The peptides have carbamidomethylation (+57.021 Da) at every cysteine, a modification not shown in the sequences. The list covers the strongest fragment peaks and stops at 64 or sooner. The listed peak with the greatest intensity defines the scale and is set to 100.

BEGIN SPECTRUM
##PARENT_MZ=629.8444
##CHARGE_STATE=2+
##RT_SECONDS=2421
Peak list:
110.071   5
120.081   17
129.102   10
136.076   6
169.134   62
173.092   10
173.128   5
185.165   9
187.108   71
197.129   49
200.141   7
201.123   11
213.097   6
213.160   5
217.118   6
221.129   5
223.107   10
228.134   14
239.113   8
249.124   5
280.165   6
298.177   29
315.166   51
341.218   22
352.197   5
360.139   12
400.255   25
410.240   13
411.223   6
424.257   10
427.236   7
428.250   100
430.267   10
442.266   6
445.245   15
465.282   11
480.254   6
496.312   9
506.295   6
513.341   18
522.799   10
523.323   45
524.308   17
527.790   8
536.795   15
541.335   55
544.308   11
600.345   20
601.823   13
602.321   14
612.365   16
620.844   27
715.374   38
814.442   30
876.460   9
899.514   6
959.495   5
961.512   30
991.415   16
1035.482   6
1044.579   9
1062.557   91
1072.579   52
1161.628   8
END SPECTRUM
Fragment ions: y2 = 187.108; y6 = 600.345; y7 = 715.374; y8 = 814.442; y9 = 961.512; y10 = 1062.557; y11 = 1161.628; b2 = 197.129; b3 = 298.177; b4 = 445.245; b5 = 544.308; b9 = 959.495; b9^2+ = 480.254; b10 = 1072.579; b10^2+ = 536.795; b3-H2O = 280.165; b4-H2O = 427.236; b10-H2O^2+ = 527.790; a2 = 169.134; a10 = 1044.579; parent-H2O^2+ = 620.844; VT-CO internal = 173.128; VT internal = 201.123; TF-CO internal = 221.129; TF internal = 249.124; Imm-F = 120.081
Rank 1: PVTFVDGRSLPA, almost certain
Formula: C57H91N15O17; Share of listed intensity explained: 51%; Bonds covered: 8 of 11; Residues the ladder does not order: G7-S9, P11-A12

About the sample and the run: Experimental condition: run type: standard. Acquired with HCD fragmentation. Sample: chemically synthesised peptides.